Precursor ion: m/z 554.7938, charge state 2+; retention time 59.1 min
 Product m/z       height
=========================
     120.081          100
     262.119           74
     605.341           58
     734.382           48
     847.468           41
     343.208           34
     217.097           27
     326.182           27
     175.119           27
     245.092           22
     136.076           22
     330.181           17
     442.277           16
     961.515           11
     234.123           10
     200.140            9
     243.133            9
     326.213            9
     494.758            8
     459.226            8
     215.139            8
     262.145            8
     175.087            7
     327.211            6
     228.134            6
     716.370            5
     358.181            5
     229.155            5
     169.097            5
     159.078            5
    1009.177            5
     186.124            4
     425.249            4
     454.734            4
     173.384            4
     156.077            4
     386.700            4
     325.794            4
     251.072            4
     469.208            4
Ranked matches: {"FNLEYVPAR": "firm, 99%"}
Modified residues: none
Theoretical neutral mass: 1107.5713 Da
Precursor error: +1.6 ppm
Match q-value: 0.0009
Species: Salpingoeca rosetta
Measured neutral mass: 1107.573 Da
Order not fixed by the main ion series: P7-A8
Fragment annotation: 120.08 is imm. F | 262.12 is b2+ | 605.34 is y5+ | 734.38 is y6+ | 847.47 is y7+ | 343.21 is y3+ | 326.18 is y3-NH3+ | 175.12 is y1+ | 245.09 is b2-NH3+ | 136.08 is imm. Y | 442.28 is y4+ | 961.52 is y8+ | 234.12 is a2+ | 200.14 is NL-CO internal | 243.13 is LE internal | 215.14 is LE-CO internal | 228.13 is NL internal | 716.37 is y6-H2O+ | 169.10 is PA internal | 425.25 is y4-NH3+

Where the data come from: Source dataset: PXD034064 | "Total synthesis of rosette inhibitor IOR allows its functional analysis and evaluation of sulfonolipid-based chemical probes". Proteolysis: trypsin.